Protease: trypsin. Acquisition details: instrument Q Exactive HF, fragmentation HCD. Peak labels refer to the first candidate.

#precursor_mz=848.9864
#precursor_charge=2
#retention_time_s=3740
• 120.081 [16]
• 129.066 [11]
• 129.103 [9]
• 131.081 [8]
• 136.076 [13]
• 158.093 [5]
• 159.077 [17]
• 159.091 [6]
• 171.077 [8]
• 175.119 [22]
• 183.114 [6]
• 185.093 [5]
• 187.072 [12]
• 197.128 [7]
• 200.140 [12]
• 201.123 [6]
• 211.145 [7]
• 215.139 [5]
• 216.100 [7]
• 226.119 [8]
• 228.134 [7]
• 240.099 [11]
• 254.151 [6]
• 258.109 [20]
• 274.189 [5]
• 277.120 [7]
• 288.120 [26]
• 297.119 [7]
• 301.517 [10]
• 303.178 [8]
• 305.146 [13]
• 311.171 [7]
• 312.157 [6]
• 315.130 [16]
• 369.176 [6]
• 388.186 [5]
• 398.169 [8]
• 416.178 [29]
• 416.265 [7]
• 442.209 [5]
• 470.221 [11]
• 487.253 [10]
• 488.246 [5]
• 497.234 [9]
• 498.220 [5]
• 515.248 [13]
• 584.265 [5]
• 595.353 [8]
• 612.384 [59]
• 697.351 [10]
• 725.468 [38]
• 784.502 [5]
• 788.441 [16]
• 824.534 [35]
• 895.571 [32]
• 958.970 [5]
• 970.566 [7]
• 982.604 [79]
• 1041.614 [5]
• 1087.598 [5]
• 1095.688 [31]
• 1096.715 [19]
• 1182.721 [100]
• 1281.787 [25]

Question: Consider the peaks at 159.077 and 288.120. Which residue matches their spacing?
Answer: The observed gap, 129.043, agrees with the residue mass of glutamate (E), 129.043.

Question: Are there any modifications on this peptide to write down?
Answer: None to report.

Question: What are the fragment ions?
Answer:
  175.119 y1
  303.178 y2
  416.265 y3
  612.384 y5
  725.468 y6
  824.534 y7
  895.571 y8
  982.604 y9
  1095.688 y10
  1182.721 y11
  1281.787 y12
  159.077 b2
  288.120 b3
  416.178 b4
  515.248 b5
  158.093 y1-NH3
  595.353 y5-NH3
  398.169 b4-H2O
  497.234 b5-H2O
  498.220 b5-NH3
  584.265 b6-H2O
  697.351 b7-H2O
  131.081 a2
  388.186 a4
  487.253 a5
  183.114 internal SL-H2O
  187.072 internal GE
  197.128 internal PV
  200.140 internal QV-CO
  201.123 internal SL
  211.145 internal LP
  228.134 internal QV
  240.099 internal EQ-H2O
  258.109 internal EQ
  297.119 internal GEQ-H2O
  315.130 internal GEQ

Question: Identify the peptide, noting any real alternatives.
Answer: TGEQVSLSAVLPVLQR [secure]

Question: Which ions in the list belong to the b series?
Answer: b2, b3, b4 and b5.